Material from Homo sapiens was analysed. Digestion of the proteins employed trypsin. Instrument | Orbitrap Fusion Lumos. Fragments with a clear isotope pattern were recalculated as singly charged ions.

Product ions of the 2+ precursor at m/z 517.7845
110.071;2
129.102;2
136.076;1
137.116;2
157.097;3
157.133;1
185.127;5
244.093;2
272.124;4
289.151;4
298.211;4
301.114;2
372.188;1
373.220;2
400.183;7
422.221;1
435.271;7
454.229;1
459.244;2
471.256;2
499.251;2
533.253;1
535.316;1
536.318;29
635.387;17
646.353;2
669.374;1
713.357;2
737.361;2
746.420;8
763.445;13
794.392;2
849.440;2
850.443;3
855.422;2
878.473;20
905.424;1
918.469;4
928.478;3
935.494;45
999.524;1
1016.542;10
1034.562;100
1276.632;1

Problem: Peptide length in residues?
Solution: It contains 9 residues.

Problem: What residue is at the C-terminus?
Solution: It is arginine (R).

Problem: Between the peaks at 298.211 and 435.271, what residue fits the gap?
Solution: Gap 137.060: histidine (H), residue mass 137.059.

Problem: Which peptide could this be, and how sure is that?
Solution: VGDQVTHIR[+10.0083] (very high)

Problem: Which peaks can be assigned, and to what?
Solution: {"y1": 185.127, "y2": 298.211, "y3": 435.271, "y4": 536.318, "y5": 635.387, "y6": 763.445, "y7": 878.473, "y8": 935.494, "b2": 157.097, "b3": 272.124, "b4": 400.183, "b5": 499.251, "b7": 737.361, "b8": 850.443, "y6-NH3": 746.420, "y6-H2O++": 373.220, "y8-NH3": 918.469, "y8-H2O++": 459.244, "a2": 129.102, "a4": 372.188, "a5": 471.256, "precursor": 1034.562, "int. DQ": 244.093, "int. GDQ": 301.114, "Imm-H": 110.071}

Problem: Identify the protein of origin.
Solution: Tyrosine-protein phosphatase non-receptor type 6 (PTPN6, P29350), residues 45 to 53.

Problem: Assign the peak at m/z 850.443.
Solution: The peak at m/z 850.443 belongs to b8, i.e. the first 8 residues (VGDQVTHI), charge 1+.

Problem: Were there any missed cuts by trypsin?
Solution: Missed sites: 0.

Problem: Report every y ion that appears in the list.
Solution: y1, y2, y3, y4, y5, y6, y7 and y8.